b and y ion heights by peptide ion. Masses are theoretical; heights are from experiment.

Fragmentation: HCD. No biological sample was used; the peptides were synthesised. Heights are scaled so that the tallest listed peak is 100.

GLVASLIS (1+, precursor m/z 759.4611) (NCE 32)
171.113 36 = b2
219.134 24 = y2
270.181 100 = b3
341.218 48 = b4
428.250 60 = b5
541.334 54 = b6
654.419 7 = b7

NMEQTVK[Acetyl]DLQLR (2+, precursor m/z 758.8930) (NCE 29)
175.119 14 = y1
246.091 49 = b2
288.203 16 = y2
375.133 36 = b3
407.743 2 = y6++
416.262 17 = y3
457.277 3 = y7++
503.192 8 = b4
507.801 3 = y8++
529.346 25 = y4
571.830 3 = y9++
604.240 8 = b5
636.351 1 = y10++
644.373 47 = y5
703.308 3 = b6
814.478 100 = y6
913.547 51 = y7
1014.594 79 = y8
1142.653 52 = y9
1271.695 40 = y10

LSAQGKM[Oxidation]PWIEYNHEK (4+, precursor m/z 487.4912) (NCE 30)
147.113 12 = y1
201.123 33 = b2
207.111 2 = y3++
264.132 2 = y4++
276.155 9 = y2
345.664 7 = y5++
366.689 2 = b7++
400.219 3 = b4
405.865 2 = y9+++
410.185 7 = y6++
413.214 22 = y3
415.215 3 = b8++
466.727 9 = y7++
508.255 6 = b9++
516.582 5 = y12+++
527.257 16 = y4
559.268 6 = y13+++
559.767 3 = y8++
582.947 3 = y14+++
585.336 6 = b6
608.293 21 = y9++
611.958 6 = y15+++
681.811 10 = y10++
690.321 54 = y5
732.371 5 = b7
774.369 27 = y12++
819.363 100 = y6
838.398 7 = y13++
932.447 59 = y7
1118.526 9 = y8
1215.579 25 = y9

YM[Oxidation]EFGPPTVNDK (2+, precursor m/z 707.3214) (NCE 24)
147.113 5 = y1
262.140 8 = y2
311.106 65 = b2
376.183 16 = y3
440.149 45 = b3
475.251 9 = y4
576.299 4 = y5
587.217 28 = b4
625.790 18 = y11++
644.238 22 = b5
673.352 9 = y6
741.291 1 = b6
770.404 75 = y7
827.426 93 = y8
838.344 1 = b7
939.392 4 = b8
974.494 58 = y9
1038.460 9 = b9
1103.537 100 = y10
1152.503 3 = b10
1267.530 3 = b11

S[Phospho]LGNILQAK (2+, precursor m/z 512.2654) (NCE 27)
147.113 7 = y1
218.150 16 = y2
281.090 7 = b2
338.111 3 = b3
343.713 2 = y6++
346.208 17 = y3
372.224 1 = y7++
428.766 2 = y8++
452.154 2 = b4
459.293 44 = y4
565.238 4 = b5
572.377 21 = y5
686.420 100 = y6
743.441 90 = y7
856.525 10 = y8

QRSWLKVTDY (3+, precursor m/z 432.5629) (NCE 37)
182.081 76 = y1
285.167 13 = b2
297.108 9 = y2
372.199 17 = b3
400.232 2 = b6++
449.767 17 = b7++
500.290 4 = b8++
557.804 4 = b9++
558.278 48 = b4
625.319 9 = y5
671.362 100 = b5
799.457 30 = b6

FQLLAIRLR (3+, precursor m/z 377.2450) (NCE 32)
175.119 24 = y1
276.134 11 = b2
279.198 4 = y4++
288.203 7 = y2
314.716 14 = y5++
371.258 33 = y6++
427.800 100 = y7++
444.304 3 = y3
491.830 38 = y8++
557.388 3 = y4
628.425 13 = y5
741.509 8 = y6
854.593 1 = y7

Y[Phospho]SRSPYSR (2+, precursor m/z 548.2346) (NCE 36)
175.119 76 = y1
262.151 20 = y2
331.069 14 = b2
336.131 2 = b5++
383.204 18 = y6++
425.214 9 = y3
426.720 20 = y7++
461.179 2 = b7++
487.170 32 = b3
522.267 100 = y4
574.202 52 = b4
609.299 95 = y5
834.318 56 = b6
921.350 11 = b7

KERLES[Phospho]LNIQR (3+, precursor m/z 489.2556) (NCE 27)
175.119 45 = y1
208.634 9 = y3++
303.178 48 = y2
328.690 16 = b5++
416.262 46 = y3
530.305 100 = y4
604.811 13 = y9++
643.389 26 = y5
669.332 33 = y10++

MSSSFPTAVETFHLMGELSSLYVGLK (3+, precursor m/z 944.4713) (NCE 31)
147.113 27 = y1
219.080 58 = b2
260.197 14 = y2
306.112 9 = b3
317.218 77 = y3
393.144 12 = b4
416.287 50 = y4
540.212 8 = b5
579.350 39 = y5
692.434 11 = y6
768.364 3 = b14++
773.919 13 = y14++
779.466 17 = y7
847.453 4 = y15++
866.498 22 = y8
897.977 6 = y16++
962.498 12 = y17++
979.582 20 = y9
1012.032 10 = y18++
1047.551 15 = y19++
1098.074 14 = y20++
1108.625 5 = y10
1146.601 100 = y21++
1165.646 37 = y11
1220.135 9 = y22++
1263.651 7 = y23++
1296.687 39 = y12
1307.167 5 = y24++
1350.683 4 = y25++
1409.771 24 = y13
1535.720 1 = b14
1546.830 21 = y14
1693.898 8 = y15
1794.946 7 = y16
1923.988 6 = y17

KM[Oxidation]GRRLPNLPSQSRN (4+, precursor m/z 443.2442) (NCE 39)
133.061 15 = y1
167.083 2 = b3++
289.162 6 = y2
323.184 2 = b5++
323.852 13 = b8+++
344.672 11 = y6++
376.194 56 = y3
379.726 1 = b6++
428.253 2 = b7++
485.274 100 = b8++
504.252 41 = y4
541.816 25 = b9++
591.284 62 = y5
633.859 4 = b11++
688.337 35 = y6

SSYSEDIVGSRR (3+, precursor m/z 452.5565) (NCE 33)
175.071 14 = b2
175.119 10 = y1
287.675 3 = y5++
344.217 34 = y6++
401.730 14 = y7++
466.251 16 = y8++
475.274 6 = y4
509.767 100 = y9++
574.342 5 = y5
591.299 85 = y10++
634.815 22 = y11++
687.426 2 = y6
802.453 2 = y7